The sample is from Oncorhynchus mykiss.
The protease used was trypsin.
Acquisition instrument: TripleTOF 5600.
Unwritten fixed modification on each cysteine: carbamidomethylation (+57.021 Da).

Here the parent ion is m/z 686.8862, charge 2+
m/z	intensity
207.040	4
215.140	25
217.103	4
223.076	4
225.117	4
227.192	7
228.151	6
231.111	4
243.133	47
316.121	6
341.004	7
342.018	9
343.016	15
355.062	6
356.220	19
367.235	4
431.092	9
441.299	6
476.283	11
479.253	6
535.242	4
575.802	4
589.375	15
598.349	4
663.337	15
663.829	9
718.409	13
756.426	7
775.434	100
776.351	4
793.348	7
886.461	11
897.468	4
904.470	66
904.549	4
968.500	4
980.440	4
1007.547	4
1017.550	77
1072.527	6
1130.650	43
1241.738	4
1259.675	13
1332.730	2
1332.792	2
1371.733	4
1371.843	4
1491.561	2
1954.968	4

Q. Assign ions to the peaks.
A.
  476.283 y(4)
  589.375 y(5) +L
  718.409 y(6) +E
  775.434 y(7) +G
  904.470 y(8) +E
  1017.550 y(9) +L
  1130.650 y(10) +I
  1259.675 y(11) +E
  243.133 b(2) +LE
  356.220 b(3) +I
  598.349 b(5) +LE
  886.461 y(8)-18
  215.140 a(2)

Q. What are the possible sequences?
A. LEILEGELSTLR
P(correct): 0.99

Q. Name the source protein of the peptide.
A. Zmp:0000000846 (GSONMT00062358001, A0A060XDH3), residues 133 to 144 (not unique: other genes encoding it, 1).